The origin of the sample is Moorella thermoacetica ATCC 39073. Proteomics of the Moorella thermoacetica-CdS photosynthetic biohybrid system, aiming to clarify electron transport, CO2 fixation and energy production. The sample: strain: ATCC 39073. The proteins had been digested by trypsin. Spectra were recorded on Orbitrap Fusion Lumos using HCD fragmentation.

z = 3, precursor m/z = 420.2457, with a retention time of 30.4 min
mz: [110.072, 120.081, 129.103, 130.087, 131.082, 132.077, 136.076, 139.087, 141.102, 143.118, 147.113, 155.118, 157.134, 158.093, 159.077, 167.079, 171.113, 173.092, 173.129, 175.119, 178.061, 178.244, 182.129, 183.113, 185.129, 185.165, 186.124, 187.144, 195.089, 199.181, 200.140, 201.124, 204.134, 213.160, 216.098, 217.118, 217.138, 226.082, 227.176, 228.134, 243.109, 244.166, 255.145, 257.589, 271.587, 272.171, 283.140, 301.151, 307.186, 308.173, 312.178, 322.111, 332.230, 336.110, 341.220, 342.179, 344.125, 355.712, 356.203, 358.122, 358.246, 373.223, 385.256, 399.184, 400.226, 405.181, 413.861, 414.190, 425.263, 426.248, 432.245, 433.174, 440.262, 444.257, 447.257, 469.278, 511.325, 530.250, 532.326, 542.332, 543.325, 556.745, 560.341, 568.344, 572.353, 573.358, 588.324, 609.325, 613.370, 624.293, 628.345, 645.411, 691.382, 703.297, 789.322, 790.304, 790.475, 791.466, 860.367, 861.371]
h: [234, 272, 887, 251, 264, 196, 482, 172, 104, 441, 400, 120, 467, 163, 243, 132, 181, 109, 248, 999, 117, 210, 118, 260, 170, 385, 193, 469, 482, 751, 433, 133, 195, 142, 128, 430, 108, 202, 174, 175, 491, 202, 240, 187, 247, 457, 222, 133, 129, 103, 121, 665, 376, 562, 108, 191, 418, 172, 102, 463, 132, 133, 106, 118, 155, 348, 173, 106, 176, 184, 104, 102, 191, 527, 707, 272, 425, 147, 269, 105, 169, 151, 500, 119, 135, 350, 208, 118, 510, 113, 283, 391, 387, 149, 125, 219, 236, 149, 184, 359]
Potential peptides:
- LINQVMLDGKK - 99%
Molecular formula: C55H99N15O16S | Mass error: +3.0 ppm | Cleavages seen: 8 of 10 | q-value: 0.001 | Order taken from the database: G9-K10
What each peak is: 129.103 -> y1-H2O | 199.181 -> a2 | 447.257 -> y4 | 560.341 -> y5 | 147.113 -> y1 | 691.382 -> y6 | 332.230 -> y3 | 469.278 -> b4 | 130.087 -> y1-NH3 | 227.176 -> b2 | 568.344 -> b5 | 341.220 -> b3 | 542.332 -> y5-H2O